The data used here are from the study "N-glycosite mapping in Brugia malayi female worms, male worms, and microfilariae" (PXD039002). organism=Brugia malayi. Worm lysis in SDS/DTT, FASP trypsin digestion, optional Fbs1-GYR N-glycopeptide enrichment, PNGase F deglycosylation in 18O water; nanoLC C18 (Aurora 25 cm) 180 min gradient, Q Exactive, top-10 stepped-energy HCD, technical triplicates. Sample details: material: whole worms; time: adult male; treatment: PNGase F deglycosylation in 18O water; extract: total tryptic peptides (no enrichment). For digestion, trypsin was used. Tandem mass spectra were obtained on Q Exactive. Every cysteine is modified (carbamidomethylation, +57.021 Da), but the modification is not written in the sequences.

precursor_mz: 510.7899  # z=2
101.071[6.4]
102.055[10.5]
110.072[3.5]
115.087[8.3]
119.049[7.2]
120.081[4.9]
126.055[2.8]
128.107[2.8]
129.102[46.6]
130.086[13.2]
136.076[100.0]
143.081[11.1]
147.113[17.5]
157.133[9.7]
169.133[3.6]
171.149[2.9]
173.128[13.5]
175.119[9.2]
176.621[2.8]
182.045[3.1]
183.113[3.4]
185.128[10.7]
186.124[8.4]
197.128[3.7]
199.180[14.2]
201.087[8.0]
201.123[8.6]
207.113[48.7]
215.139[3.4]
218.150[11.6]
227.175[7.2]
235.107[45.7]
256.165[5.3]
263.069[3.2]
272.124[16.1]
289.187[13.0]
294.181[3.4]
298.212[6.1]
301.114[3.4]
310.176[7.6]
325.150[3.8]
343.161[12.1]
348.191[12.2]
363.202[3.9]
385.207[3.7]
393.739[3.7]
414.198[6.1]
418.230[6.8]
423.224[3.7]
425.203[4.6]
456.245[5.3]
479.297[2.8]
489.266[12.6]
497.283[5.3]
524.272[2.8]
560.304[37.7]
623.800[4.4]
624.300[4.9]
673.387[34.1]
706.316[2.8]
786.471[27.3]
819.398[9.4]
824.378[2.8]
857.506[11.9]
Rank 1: YAIIAAEAAK (confidence 99%)
Theoretical neutral mass: 1019.5651 Da
Share of listed intensity explained: 78%
Bond coverage: 9 of 9
Neutral mass: 1019.565 Da
Order not fixed by the main ion series: none
Labelled peaks: 136.08 -> imm. Y, 207.11 -> a2, 129.10 -> y1-H2O, 235.11 -> b2, 560.30 -> y6, 673.39 -> y7, 786.47 -> y8, 147.11 -> y1, 272.12 -> int AAE, 199.18 -> int II-CO, 130.09 -> y1-NH3, 289.19 -> y3, 489.27 -> y5, 348.19 -> b3, 343.16 -> int AAEA, 857.51 -> y9, 218.15 -> y2, 143.08 -> int AA, 185.13 -> int AI, 102.06 -> imm. E, 157.13 -> int AI-CO, 201.12 -> y2-NH3, 115.09 -> int AA-CO, 201.09 -> int AE, 227.18 -> int II, 418.23 -> y4, 298.21 -> int AII, 256.17 -> int IAA, 385.21 -> int IAAE, 393.74 -> y8(2+)